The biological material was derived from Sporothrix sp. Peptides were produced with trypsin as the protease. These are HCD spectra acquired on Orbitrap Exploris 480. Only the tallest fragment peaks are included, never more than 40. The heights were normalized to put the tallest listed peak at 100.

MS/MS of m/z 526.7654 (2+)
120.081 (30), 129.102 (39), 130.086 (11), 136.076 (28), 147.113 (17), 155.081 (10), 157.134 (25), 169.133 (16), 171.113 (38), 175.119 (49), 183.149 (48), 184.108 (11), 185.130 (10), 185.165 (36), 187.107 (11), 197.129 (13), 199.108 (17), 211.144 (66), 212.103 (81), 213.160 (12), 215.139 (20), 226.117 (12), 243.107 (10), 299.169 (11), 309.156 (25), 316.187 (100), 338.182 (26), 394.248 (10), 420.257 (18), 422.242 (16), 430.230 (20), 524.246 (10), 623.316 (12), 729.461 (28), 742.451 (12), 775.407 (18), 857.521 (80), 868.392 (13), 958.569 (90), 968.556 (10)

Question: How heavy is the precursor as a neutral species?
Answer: From (m/z − 1.00728) × 2 we get 1051.516 Da.

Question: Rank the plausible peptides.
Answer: ALNMVADYR [0.99]

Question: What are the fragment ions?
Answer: {"175.119": "y(1)", "338.182": "y(2)", "524.246": "y(4)", "623.316": "y(5)", "868.392": "y(7)", "185.130": "b(2)", "299.169": "b(3)", "157.134": "a(2)", "136.076": "imm(Y)"}

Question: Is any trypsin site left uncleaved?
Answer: Zero.

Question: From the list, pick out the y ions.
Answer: y1, y2, y4, y5 and y7.

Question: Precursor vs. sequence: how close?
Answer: Calc. m/z 526.7633, error +4.0 ppm.